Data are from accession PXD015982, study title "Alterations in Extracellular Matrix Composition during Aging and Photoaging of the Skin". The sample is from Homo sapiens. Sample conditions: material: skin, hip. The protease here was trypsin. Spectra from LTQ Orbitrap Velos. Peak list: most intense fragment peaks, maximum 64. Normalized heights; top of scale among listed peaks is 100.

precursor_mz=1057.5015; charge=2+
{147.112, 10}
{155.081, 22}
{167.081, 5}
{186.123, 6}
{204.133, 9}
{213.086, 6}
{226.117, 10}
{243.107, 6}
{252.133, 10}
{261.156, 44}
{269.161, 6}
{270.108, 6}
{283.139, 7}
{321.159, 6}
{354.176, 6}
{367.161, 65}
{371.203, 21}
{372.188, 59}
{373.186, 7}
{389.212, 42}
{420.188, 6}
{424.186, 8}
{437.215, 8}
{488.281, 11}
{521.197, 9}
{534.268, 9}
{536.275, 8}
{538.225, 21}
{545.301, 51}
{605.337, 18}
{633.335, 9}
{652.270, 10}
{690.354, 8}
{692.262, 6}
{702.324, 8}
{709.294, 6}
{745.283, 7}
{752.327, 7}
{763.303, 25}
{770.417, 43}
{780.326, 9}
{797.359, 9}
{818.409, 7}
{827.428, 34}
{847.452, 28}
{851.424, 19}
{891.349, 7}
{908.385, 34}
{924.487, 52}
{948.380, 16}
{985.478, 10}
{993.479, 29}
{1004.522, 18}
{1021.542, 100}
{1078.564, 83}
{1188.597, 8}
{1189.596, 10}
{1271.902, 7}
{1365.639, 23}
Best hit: GAPGPDGNNGAQGPPGPQGVQGGK
Conf.: 99%
Formula: C87H136N30O32
Calculated mass: 2112.9937 Da
Intensity explained: 78%
Backbone bonds with an ion: 16 of 23
Source protein: Collagen alpha-2(I) chain (COL1A2, P08123)
Residues: 520-543
Annotation: 147.112 [y1] | 204.133 [y2] | 261.156 [y3] | 389.212 [y4] | 488.281 [y5] | 545.301 [y6] | 770.417 [y8] | 827.428 [y9] | 924.487 [y10] | 1021.542 [y11] | 1078.564 [y12] | 993.479 [y22^2] | 226.117 [b3] | 283.139 [b4] | 780.326 [b9] | 908.385 [b11] | 186.123 [y2-18] | 371.203 [y4-18] | 372.188 [y4-17] | 1004.522 [y11-17] | 1189.596 [y13-17] | 763.303 [b9-17] | 891.349 [b11-17] | 752.327 [a9] | 155.081 [int(PG)] | 213.086 [int(PD)] | 243.107 [int(NGA)] | 252.133 [int(PGP)] | 270.108 [int(GPD)] | 354.176 [int(AQGP)] | 367.161 [int(PGPD)] | 437.215 [int(PGPQG)] | 534.268 [int(PPGPQG)] | 538.225 [int(PGPDGN)]